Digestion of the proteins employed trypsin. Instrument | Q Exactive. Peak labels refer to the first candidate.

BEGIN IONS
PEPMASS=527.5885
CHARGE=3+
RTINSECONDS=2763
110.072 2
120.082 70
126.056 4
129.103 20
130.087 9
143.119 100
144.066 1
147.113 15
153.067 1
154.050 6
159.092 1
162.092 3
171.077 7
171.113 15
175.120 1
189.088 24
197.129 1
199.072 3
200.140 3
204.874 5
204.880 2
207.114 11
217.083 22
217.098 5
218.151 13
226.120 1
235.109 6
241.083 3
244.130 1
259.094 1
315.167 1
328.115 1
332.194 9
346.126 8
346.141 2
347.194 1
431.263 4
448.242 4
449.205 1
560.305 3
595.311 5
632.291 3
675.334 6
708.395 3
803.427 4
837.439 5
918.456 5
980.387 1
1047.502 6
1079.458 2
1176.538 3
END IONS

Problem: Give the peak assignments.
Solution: {"147.113": "y1", "218.151": "y2", "332.194": "y3", "431.263": "y4", "560.305": "y5", "675.334": "y6", "803.427": "y7", "918.456": "y8", "1047.502": "y9", "1176.538": "y10", "632.291": "y11^2", "171.113": "b2", "129.103": "y1-H2O", "130.087": "y1-NH3", "200.140": "y2-H2O", "315.167": "y3-NH3", "143.119": "a2", "189.088": "SE-CO internal", "199.072": "SE-H2O internal", "207.114": "FS-CO internal", "217.083": "SE internal", "217.098": "FS-H2O internal", "235.109": "FS internal", "241.083": "EE-H2O internal", "244.130": "DK internal", "259.094": "EE internal", "328.115": "SEE-H2O internal", "346.126": "SEE internal", "120.082": "imm(F)"}

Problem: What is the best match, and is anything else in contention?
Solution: GIFSEEDKDEVNAK
Confidence: near certain, 99%
Other contenders: none in contention